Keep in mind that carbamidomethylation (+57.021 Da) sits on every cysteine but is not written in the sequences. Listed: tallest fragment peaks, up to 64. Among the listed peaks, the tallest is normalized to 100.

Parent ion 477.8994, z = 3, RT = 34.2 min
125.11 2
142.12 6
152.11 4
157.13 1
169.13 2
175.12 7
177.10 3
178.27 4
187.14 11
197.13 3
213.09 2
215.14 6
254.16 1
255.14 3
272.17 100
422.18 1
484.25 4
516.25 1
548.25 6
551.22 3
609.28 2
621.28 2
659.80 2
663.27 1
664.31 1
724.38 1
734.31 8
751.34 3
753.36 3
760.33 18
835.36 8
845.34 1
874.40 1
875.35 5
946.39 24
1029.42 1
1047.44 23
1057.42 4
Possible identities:
#1 LTADFREDPDPR (high, 99%)
Elemental formula: C61H94N18O22
Monoisotopic mass: 1430.6790 Da
Precursor error: -1.8 ppm
From protein: Aspartate aminotransferase (GOT1, A0A096P648)
Residues: 21-32
Neutral mass: 1430.676 Da
Stretches of unproven order: A3-D4, F5-D8, P9-D10
Labelled peaks: y1 175.12, a2 187.14, b2-H2O 197.13, int. DP 213.09, b2 215.14, y2-H2O 254.16, y2-NH3 255.14, y2 272.17, y4 484.25, y8^2 516.25, int. DFRE 548.25, y10^2 609.28, y11^2 659.80

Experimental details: The sample: organism: Papio (baboon). Proteins were proteolysed with trypsin. Mass spectrometer: Orbitrap Fusion Lumos. Fragmentation method: HCD.